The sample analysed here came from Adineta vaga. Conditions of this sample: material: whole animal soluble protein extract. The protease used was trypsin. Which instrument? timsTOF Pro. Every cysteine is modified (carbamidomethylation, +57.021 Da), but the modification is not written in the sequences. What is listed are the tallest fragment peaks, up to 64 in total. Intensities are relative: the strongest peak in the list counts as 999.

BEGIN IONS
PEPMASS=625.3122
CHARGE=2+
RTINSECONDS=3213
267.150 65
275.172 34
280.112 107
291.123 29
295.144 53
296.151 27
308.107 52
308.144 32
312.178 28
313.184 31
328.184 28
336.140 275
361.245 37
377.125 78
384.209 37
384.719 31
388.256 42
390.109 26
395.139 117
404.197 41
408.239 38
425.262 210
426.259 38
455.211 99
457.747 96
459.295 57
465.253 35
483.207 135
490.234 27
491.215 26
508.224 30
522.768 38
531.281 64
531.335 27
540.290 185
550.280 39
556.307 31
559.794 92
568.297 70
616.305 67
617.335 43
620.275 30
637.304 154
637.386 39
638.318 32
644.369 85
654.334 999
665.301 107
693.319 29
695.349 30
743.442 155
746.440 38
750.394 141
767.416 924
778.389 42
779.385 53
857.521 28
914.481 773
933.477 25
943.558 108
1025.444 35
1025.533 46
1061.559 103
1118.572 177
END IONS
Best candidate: MGFFINDLHR
Confidence: 0.50
Close rivals: MGFFLNDLHR (confidence 0.50)
Mass alone cannot separate the I and L versions.
Assigned peaks (best match): internal FF-CO (267.150); internal FF (295.144); a3 (308.144); y2 (312.178); b3 (336.140); y6++ (384.209); y3-NH3 (408.239); y3 (425.262); a4 (455.211); y7++ (457.747); internal GFFI (465.253); b4 (483.207); internal FIND (490.234); y8-NH3++ (522.768); y8++ (531.281); y4 (540.290); y9++ (559.794); precursor-H2O++ (616.305); y5-NH3 (637.304); y5 (654.334); y6-NH3 (750.394); y6 (767.416); y7 (914.481); y8 (1061.559); y9 (1118.572)